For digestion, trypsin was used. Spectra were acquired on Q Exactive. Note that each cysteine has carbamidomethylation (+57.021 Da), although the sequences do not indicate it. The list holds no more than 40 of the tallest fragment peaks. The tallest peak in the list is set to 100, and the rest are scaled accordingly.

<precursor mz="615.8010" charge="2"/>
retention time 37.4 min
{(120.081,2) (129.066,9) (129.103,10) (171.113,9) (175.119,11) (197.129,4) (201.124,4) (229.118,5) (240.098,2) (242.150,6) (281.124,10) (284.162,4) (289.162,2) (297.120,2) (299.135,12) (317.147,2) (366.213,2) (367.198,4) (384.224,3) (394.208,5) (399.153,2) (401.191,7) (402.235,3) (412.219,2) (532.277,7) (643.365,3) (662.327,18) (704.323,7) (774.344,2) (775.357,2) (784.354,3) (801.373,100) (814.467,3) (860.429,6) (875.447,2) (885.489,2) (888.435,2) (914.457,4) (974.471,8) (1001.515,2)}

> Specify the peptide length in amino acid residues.
A total of 12 residues.

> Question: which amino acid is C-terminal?
R (arginine).

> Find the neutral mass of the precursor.
Evaluating 2 × (m/z − 1.00728) gives 1229.587 Da.

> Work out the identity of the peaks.
175.119 -> y1 +R, 532.277 -> y4 +EVE, 704.323 -> y6 +GD, 801.373 -> y7 +P, 401.191 -> y7++, 914.457 -> y8 +L, 129.066 -> b2 +GA, 317.147 -> b4 +ST, 784.354 -> y7-NH3, 299.135 -> b4-H2O, 412.219 -> b5-H2O, 201.124 -> int(EV-CO), 229.118 -> int(EV), 399.153 -> int(PGDE)

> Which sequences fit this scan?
{"GASTLPGDEVER": "very strong, 99%"}

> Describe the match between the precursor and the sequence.
Error in ppm: -1.1 (calculated m/z 615.8017).

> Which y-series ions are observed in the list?
y1, y4, y6, y7 and y8.

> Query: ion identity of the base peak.
The ion y7 accounts for m/z 801.373: the last 7 residues (PGDEVER), charge 1+.